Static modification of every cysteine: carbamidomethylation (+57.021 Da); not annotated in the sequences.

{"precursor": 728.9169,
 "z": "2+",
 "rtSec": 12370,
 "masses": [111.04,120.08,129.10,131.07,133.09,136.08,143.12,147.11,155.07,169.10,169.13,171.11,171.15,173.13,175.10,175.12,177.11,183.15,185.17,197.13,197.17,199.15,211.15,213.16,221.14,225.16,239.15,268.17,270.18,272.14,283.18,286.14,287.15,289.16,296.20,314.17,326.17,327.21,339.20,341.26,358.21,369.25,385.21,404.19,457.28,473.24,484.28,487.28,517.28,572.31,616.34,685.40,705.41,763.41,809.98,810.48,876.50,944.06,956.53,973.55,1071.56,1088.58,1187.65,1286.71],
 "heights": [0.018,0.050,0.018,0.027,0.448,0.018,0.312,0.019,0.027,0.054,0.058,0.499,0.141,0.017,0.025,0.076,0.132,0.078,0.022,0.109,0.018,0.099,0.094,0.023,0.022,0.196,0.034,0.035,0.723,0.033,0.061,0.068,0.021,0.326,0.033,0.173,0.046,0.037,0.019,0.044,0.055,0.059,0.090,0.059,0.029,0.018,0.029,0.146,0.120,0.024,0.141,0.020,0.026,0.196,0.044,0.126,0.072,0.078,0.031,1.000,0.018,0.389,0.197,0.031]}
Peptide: GIVVDPLFVLDNR (confidence 99%)
Modified residues: none | Molecular formula: C67H109N17O19 | Calculated monoisotopic mass: 1455.8086 Da | Matched intensity: 74% | Cleavages seen: 11 of 12 | Neutral mass: 1455.819 Da
Peak identities:
175.12,y1
289.16,y2
404.19,y3
517.28,y4
616.34,y5
763.41,y6
876.50,y7
973.55,y8
487.28,y8 2+
1088.58,y9
1187.65,y10
1286.71,y11
171.11,b2
270.18,b3
369.25,b4
484.28,b5
272.14,y2-NH3
956.53,y8-NH3
1071.56,y9-NH3
143.12,a2
341.26,a4
171.15,VV-CO internal
183.15,PL-CO internal
185.17,IV-CO internal
199.15,VV internal
211.15,PL internal
213.16,IV internal
314.17,VVD internal
326.17,DPL internal
358.21,PLF internal
457.28,PLFV internal
473.24,DPLF internal
685.40,PLFVLD internal
120.08,imm. F

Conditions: In terms of species, the sample is from Homo sapiens. Recorded for this sample: method: Q Exactive, LC-MS/MS. Fragmented using HCD.